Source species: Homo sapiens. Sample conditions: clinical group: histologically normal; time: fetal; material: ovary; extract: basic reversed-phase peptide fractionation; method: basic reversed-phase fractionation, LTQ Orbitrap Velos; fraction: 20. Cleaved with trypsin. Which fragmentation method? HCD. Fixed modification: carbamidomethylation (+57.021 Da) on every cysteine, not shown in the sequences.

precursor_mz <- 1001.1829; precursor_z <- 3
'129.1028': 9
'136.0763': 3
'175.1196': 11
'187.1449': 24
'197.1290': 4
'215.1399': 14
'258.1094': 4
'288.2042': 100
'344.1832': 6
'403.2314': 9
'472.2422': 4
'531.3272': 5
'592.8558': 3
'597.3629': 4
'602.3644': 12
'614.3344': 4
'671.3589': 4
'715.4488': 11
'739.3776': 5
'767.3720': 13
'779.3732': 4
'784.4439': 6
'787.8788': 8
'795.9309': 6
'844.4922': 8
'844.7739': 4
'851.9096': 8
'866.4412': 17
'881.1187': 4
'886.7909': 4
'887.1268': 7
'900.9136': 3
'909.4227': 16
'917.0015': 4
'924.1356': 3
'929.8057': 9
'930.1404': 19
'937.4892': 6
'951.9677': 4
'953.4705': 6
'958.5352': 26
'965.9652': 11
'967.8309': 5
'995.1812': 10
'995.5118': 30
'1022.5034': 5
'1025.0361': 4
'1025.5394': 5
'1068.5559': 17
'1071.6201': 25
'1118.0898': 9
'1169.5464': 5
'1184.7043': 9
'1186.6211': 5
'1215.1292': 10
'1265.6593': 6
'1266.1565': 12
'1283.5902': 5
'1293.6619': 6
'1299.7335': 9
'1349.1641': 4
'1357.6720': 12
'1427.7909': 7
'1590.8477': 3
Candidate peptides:
- TLEQTGHVSSENKYQDILNEIAKDIR (99%)
Elemental formula: C128H209N37O46 | Calculated mass: 3000.5152 Da | Protein match: Ras GTPase-activating-like protein IQGAP2 (IQGAP2, Q13576) | Organism: Homo sapiens
Ion assignments: 136.0763 (immonium Y), 175.1196 (y1), 187.1449 (a2), 197.1290 (b2-H2O), 215.1399 (b2), 258.1094 (internal EQ), 288.2042 (y2), 344.1832 (b3), 403.2314 (y3), 472.2422 (b4), 531.3272 (y4), 592.8558 (y10 2+), 602.3644 (y5), 715.4488 (y6), 739.3776 (a7), 767.3720 (b7), 779.3732 (b14-NH3 2+), 787.8788 (b14 2+), 795.9309 (y13 2+), 844.4922 (y7), 851.9096 (b15 2+), 866.4412 (b8), 886.7909 (y23 3+), 887.1268 (y23 3+ iso1), 900.9136 (b16-NH3 2+), 909.4227 (b16 2+), 917.0015 (y15 2+), 929.8057 (y24 3+), 930.1404 (y24 3+ iso1), 953.4705 (b9), 958.5352 (y8), 965.9652 (b17 2+), 995.1812 (precursor-H2O 3+), 995.5118 (precursor-NH3 3+), 1022.5034 (b18 2+), 1025.0361 (y17 2+), 1025.5394 (y17 2+ iso1), 1068.5559 (y18 2+), 1071.6201 (y9), 1118.0898 (y19 2+), 1169.5464 (b11), 1184.7043 (y10), 1186.6211 (y20 2+), 1215.1292 (y21 2+), 1265.6593 (y22 2+), 1266.1565 (y22 2+ iso1), 1283.5902 (b12), 1299.7335 (y11), 1349.1641 (b24-NH3 2+), 1357.6720 (b24 2+), 1427.7909 (y12), 1590.8477 (y13)